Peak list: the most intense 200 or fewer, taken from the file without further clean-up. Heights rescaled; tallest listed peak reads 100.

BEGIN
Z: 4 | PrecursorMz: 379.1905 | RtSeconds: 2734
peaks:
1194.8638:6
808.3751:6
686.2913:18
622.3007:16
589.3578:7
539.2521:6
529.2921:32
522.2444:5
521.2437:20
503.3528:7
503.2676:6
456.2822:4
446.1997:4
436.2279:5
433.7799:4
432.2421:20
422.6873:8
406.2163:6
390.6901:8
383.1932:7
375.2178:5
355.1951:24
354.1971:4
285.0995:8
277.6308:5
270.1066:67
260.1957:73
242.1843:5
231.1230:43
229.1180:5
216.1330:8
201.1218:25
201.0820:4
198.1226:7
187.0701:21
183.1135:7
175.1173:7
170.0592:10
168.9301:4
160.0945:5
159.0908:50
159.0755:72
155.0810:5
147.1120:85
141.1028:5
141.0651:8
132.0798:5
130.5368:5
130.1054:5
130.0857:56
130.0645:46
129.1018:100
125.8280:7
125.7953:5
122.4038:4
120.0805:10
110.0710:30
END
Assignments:
147.1120: y1
260.1957: y2
375.2178: y3
432.2421: y4
529.2921: y5
229.1180: b2
129.1018: y1-H2O
130.0857: y1-NH3
242.1843: y2-H2O
201.1218: a2
270.1066: internal PGD
383.1932: internal PGDI
110.0710: immonium H
159.0908: immonium W
130.1054: y1-H2O isotope
160.0945: immonium W isotope
What it could be:
1) LDASKHM[+15.9949]WPGDIK	50%
2) IDASKHM[+15.9949]WPGDIK	50%
The sequence fits with Ile and with Leu.
Neutral mass: 1512.733 Da

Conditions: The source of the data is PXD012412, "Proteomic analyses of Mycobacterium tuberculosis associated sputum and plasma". The study's record names Mycobacterium tuberculosis and Homo sapiens. The sample: extract: FASP tryptic digest. Proteins were cut into peptides with trypsin. Spectra were acquired by HCD fragmentation; the instrument was Q Exactive.